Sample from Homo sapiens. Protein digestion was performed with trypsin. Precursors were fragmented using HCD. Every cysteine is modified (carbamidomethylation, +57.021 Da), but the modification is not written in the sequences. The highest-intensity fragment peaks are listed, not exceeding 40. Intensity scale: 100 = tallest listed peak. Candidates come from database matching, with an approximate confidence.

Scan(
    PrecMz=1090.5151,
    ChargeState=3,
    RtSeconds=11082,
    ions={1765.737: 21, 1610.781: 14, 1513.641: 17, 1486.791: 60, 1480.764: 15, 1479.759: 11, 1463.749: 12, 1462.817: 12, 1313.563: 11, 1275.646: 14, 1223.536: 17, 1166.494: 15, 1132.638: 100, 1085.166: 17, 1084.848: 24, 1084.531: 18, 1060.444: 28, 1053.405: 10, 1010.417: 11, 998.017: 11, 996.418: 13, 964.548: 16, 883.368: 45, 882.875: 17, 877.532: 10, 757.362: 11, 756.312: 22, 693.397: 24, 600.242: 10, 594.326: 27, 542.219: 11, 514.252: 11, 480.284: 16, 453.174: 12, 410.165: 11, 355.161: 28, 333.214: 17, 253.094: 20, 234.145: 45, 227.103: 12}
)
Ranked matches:
* QGSATDNVCHLFAEHDPEQPASAIVNFVSK as its M+1 isotope | 55%
* QGSATDN[+0.9840]VCHLFAEHDPEQPASAIVNFVSK | 30%
* something unlisted | 15%
The extra dalton could be deamidation or an isotope peak.
Protein: Tensin-3 (TNS3, Q68CZ2) | Species: Homo sapiens | Observed mass: 3268.523 Da (M+1 peak)
Assignments, taking the likeliest candidate: 234.145 = y2 +SK | 333.214 = y3 +V | 480.284 = y4 +F | 594.326 = y5 +N | 693.397 = y6 +V | 964.548 = y9 +SAI | 1132.638 = y11 +PA | 1486.791 = y14 +PEQ | 542.219 = b6-H2O | 756.312 = b8-NH3 | 1053.405 = b10-NH3 | 1166.494 = b11-NH3 | 1313.563 = b12-NH3 | 1513.641 = b14-NH3 | 1765.737 = b16-NH3 | 882.875 = b16-H2O 2+ | 883.368 = b16-NH3 2+ | 996.418 = b18-NH3 2+ | 1060.444 = b19-NH3 2+ | 227.103 = int PE | 253.094 = int HD | 355.161 = int PEQ | 453.174 = int AEHD